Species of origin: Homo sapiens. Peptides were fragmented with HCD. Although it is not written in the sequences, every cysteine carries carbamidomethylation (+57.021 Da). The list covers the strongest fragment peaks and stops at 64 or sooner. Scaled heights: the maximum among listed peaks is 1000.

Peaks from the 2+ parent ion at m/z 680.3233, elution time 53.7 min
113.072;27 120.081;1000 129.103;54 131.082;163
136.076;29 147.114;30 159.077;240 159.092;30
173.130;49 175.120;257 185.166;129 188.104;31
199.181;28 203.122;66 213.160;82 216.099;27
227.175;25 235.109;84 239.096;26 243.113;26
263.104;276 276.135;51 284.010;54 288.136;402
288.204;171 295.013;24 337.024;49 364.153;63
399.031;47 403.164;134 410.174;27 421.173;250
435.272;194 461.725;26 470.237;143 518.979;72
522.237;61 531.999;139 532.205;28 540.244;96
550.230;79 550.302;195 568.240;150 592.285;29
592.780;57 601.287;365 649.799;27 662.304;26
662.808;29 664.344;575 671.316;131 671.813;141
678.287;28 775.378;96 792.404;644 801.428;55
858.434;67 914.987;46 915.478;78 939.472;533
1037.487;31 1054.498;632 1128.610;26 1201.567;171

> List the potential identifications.
GTFDFQNDFLR
Chance of being right: 99%
Not ruled out: none

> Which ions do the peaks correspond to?
imm(F)	120.081
a2	131.082
b2	159.077
y1	175.120
int FD-CO	235.109
int FD	263.104
int FQ	276.135
b3-H2O	288.136
y2	288.204
int TFD	364.153
b4-H2O	403.164
int FDF	410.174
b4	421.173
y3	435.272
y7-NH3++	461.725
y7++	470.237
a5	540.244
b5-H2O	550.230
y4	550.302
b5	568.240
y9-H2O++	592.285
y9-NH3++	592.780
y9++	601.287
y5	664.344
precursor-H2O++	671.316
precursor-NH3++	671.813
b6-H2O	678.287
y6-NH3	775.378
y6	792.404
y7	939.472
y8	1054.498
y9	1201.567

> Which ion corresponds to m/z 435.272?
The peak at m/z 435.272 is assigned to y3, which represents the last 3 residues (FLR), charge 1+.